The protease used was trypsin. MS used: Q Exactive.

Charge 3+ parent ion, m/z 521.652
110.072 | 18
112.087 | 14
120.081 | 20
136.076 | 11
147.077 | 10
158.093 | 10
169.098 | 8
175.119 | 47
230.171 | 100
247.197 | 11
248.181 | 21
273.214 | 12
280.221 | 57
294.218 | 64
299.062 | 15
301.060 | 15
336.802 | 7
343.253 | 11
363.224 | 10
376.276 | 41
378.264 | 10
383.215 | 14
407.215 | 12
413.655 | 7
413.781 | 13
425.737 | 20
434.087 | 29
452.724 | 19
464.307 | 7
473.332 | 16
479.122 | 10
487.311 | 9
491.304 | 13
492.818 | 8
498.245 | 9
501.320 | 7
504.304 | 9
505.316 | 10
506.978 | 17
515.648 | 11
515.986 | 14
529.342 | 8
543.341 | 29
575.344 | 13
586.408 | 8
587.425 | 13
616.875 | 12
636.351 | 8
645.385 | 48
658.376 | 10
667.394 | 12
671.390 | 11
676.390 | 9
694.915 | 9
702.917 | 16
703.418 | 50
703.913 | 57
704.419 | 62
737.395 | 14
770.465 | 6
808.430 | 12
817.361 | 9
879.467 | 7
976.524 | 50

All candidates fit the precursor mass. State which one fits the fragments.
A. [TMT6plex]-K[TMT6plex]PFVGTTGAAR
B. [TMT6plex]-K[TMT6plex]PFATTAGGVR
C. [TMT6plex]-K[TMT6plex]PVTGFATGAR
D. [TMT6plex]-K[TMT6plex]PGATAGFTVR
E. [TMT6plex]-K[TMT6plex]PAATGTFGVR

Answer: E

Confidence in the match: 99%
Assigned peaks:
112.087	imm(R-NH3)
120.081	imm(F)
158.093	y1-NH3
175.119	y1
230.171	cleaved tag
294.218	b1(2+)
378.264	b3(2+)
413.781	b4(2+)
464.307	b5(2+)
492.818	b6(2+)
515.648	precursor-H2O(3+)
515.986	precursor-H2O(3+) iso1
543.341	b7(2+)
587.425	b1
616.875	b8(2+)
636.351	y6
645.385	b9(2+)
694.915	b10(2+)
737.395	y7
808.430	y8
879.467	y9
976.524	y10